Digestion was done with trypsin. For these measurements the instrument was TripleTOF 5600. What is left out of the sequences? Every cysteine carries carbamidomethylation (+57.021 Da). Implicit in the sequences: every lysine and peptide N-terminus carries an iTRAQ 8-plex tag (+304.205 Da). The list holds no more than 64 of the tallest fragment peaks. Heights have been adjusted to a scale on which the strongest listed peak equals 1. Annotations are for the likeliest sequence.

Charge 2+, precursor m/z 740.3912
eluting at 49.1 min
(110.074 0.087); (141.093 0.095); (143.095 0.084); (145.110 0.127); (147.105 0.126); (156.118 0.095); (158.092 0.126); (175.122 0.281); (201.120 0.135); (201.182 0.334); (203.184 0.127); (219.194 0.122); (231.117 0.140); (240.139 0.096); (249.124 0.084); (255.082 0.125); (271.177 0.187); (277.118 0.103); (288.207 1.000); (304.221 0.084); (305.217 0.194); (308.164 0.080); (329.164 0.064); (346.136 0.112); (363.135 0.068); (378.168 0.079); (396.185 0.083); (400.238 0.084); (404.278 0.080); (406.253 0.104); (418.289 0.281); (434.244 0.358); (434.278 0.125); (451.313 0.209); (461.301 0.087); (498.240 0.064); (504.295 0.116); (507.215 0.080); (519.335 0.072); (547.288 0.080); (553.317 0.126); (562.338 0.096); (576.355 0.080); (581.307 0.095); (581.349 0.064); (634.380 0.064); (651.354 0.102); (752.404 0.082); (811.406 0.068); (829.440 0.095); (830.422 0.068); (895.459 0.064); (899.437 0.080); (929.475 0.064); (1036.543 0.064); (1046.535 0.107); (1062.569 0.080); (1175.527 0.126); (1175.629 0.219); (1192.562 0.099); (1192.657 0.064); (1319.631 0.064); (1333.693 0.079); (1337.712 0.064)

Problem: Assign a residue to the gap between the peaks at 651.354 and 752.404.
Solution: The peaks are 101.050 apart, matching threonine (T) with residue mass 101.048.

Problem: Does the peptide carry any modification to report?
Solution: No reportable modification.

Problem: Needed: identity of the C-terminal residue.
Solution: Arginine, R.

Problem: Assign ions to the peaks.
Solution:
175.122  y1 +R
288.207  y2 +L
651.354  y5 +FTD
752.404  y6 +T
1046.535  y8 +FF
829.440  b4
1192.562  b7 +FTD
158.092  y1-NH3
271.177  y2-NH3
406.253  a1
305.217  tag ion

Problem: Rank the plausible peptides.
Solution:
1. EFFTFTDLR (confidence 99%)

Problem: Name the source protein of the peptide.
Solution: Netrin G2 (Ntng2, A0A8I5ZVI0), residues 245 to 253.

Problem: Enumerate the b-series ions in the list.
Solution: b4 and b7.

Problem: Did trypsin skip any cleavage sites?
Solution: Missed cleavages: none.